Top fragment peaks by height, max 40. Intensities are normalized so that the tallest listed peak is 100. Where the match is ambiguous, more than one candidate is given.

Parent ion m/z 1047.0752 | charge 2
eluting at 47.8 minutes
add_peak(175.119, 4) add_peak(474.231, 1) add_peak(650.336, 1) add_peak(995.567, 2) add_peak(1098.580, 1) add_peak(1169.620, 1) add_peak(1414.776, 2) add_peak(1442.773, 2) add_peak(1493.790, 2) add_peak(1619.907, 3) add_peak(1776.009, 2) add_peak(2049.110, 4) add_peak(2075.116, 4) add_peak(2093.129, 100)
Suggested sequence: STERPAILTEAPLNPLTNR
Conf.: 90%
Modifications: none
Calculated mass: 2092.1277 Da
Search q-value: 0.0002
Protein: Actin-85C-like (AOXY_G9366, A0AAD8G4L3)
Ion assignments: 175.119 [y1], 995.567 [y9], 1619.907 [y15], 1776.009 [y16], 474.231 [b4], 1098.580 [b10], 1169.620 [b11], 1493.790 [b14], 2093.129 [precursor]

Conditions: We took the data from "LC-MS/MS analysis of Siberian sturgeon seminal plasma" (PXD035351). The sample material stems from Acipenser baerii. Recorded for this sample: material: seminal plasma; treatment: LH-RH injection. Digestion enzyme: trypsin. The spectra were recorded on Orbitrap Exploris 480.